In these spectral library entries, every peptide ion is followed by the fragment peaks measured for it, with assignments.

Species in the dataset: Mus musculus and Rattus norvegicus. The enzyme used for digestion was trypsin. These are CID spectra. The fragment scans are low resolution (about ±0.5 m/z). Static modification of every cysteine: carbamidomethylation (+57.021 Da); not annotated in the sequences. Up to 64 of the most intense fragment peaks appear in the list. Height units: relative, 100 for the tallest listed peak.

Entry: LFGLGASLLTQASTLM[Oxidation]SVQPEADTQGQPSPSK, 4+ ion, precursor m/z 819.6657
331.19[20] [y3]
497.24[10] [y5-H2O]
515.25[81] [y5]
516.21[15] [y5 iso1]
587.04[22]
626.43[14] [y6-NH3]
642.34[11]
662.47[49]
671.54[100] [y13(2+)]
700.41[53] [y7]
701.47[11] [y7 iso1]
714.97[11]
717.51[16]
721.87[10]
726.65[26]
728.63[33]
735.39[15] [y14(2+)]
737.04[15]
759.35[25] [b8]
785.12[25] [y15(2+)]
827.37[26]
828.32[13]
832.69[10]
845.74[20]
854.64[20] [b17(2+) or b9-H2O]
868.58[10]
872.65[26] [b9]
873.50[11] [b9 iso1]
884.23[10]
886.13[12]
893.26[17]
894.93[38] [b18-H2O(2+)]
895.56[21]
898.69[11]
902.16[40] [y17(2+)]
903.10[23]
903.97[12]
905.76[10]
924.22[12]
927.04[10]
929.88[16]
936.03[15]
950.18[34]
955.63[28] [b10-H2O]
958.84[46] [y18(2+)]
959.76[13]
968.23[36] [b19(2+)]
973.63[12] [b10]
975.66[13]
984.56[16]
992.22[13]
997.63[11]
1009.27[17] [y19(2+)]
1027.46[10] [y10-NH3]
1044.34[15]
1052.74[24] [y20(2+)]
1101.77[10] [b11]
1102.72[10]
1115.51[21] [y11]
1172.80[24] [b12]
1323.66[10] [y13-H2O]
1341.72[25] [y13]
1342.76[18]
1473.87[14] [b15]
Match confidence: 99%